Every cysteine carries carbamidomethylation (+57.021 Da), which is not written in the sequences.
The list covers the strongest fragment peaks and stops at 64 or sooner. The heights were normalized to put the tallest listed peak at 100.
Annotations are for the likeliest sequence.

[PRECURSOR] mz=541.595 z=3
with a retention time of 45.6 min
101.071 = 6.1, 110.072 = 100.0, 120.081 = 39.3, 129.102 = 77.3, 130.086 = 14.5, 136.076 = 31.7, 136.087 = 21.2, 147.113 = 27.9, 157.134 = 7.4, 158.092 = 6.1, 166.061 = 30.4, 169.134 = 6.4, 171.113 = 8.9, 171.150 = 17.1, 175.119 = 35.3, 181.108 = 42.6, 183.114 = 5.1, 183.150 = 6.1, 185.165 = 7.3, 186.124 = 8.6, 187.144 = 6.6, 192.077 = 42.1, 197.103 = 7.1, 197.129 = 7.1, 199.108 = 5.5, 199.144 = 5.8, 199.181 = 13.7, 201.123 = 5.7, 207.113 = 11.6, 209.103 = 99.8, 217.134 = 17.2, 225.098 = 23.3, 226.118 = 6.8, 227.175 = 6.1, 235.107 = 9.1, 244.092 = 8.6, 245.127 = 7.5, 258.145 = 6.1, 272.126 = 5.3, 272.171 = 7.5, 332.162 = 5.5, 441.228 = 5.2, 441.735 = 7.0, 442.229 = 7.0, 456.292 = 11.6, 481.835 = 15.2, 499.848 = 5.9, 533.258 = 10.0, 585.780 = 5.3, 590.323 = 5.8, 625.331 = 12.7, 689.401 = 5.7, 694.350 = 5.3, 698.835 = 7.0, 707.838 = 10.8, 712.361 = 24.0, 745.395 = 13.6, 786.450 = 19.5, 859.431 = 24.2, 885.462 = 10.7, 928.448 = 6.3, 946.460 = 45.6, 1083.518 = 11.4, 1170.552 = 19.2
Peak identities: immonium H at 110.07 | immonium F at 120.08 | immonium Y at 136.08 | y1-NH3 at 158.09 | y1 at 175.12 | a2 at 181.11 | SI-H2O internal at 183.11 | SH-CO internal at 197.10 | SI internal at 201.12 | FS-CO internal at 207.11 | b2 at 209.10 | PF-CO internal at 217.13 | SH internal at 225.10 | FS internal at 235.11 | PF internal at 245.13 | PFS internal at 332.16 | y9-H2O++ at 533.26 | y10++ at 585.78 | y5 at 625.33 | y6-H2O at 694.35 | y12-H2O++ at 698.84 | y12++ at 707.84 | y6 at 712.36 | y7 at 859.43 | y8-H2O at 928.45 | y8 at 946.46 | y9 at 1083.52 | y10 at 1170.55
Candidates:
#1 AHPFSHSFSSYSIR: almost certain
Chemical formula: C74H103N21O21
Calculated mass: 1621.7637 Da
Matched intensity: 57%
Bond coverage: 8 of 13
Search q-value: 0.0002
Neutral mass: 1621.763 Da

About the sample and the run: Source species: Homo sapiens. Conditions of this sample: strain: VCaP; material: prostate cancer cell line. Digestion enzyme: trypsin. Instrument: Q Exactive Plus; fragmentation: HCD.